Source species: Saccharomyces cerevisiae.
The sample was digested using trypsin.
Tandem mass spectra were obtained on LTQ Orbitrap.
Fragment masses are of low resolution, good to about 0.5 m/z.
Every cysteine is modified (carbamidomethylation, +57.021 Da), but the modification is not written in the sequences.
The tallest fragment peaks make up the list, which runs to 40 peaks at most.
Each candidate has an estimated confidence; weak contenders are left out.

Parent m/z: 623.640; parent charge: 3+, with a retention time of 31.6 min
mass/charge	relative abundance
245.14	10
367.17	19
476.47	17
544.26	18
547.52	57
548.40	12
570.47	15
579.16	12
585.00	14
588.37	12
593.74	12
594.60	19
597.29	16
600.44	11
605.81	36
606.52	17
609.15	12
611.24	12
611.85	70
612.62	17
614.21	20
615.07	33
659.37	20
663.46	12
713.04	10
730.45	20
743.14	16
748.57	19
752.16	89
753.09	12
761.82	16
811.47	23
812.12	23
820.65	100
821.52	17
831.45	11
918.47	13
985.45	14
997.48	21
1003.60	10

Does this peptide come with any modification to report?
No, nothing to report.

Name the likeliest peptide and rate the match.
TQHPDKEDSTADVNIAK (prob. 0.99)

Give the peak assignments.
544.26 -> y5, 659.37 -> y6, 730.45 -> y7, 831.45 -> y8, 918.47 -> y9, 752.16 -> y14++, 820.65 -> y15++, 547.52 -> y15+++, 367.17 -> b3, 579.16 -> b5, 476.47 -> b8++, 570.47 -> b10++, 605.81 -> b11++, 663.46 -> b12++, 713.04 -> b13++

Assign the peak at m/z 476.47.
The ion observed at m/z 476.47 is b8++. It represents the first 8 residues (TQHPDKED), charge 2+.